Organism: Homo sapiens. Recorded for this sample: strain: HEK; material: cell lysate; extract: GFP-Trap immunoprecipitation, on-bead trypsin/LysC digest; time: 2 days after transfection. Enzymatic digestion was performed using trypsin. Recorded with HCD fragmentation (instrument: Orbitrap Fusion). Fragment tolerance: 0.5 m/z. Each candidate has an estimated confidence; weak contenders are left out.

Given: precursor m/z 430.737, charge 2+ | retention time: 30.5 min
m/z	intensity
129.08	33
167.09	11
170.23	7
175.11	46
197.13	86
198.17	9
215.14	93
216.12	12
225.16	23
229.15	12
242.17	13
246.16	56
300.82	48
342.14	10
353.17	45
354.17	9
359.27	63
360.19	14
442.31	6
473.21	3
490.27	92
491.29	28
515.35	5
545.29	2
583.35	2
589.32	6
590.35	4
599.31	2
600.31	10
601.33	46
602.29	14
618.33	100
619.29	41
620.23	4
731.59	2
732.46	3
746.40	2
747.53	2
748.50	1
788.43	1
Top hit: EIQMLAR (prob. 85%) or QLEMLAR (prob. 5%)
The fragments do not clearly separate these candidates.
Formula: C36H65N11O11S; Neutral mass: 859.459 Da; Residues the ladder does not order: E1-I2
Peak identities, taking the likeliest candidate:
175.11	y1
246.16	y2
359.27	y3
490.27	y4
618.33	y5
229.15	y2-NH3
342.14	y3-NH3
473.21	y4-NH3
600.31	y5-H2O
601.33	y5-NH3
225.16	b2-H2O
353.17	b3-H2O
215.14	a2
360.19	y3 isotope
491.29	y4 isotope
602.29	y5-NH3 isotope
619.29	y5 isotope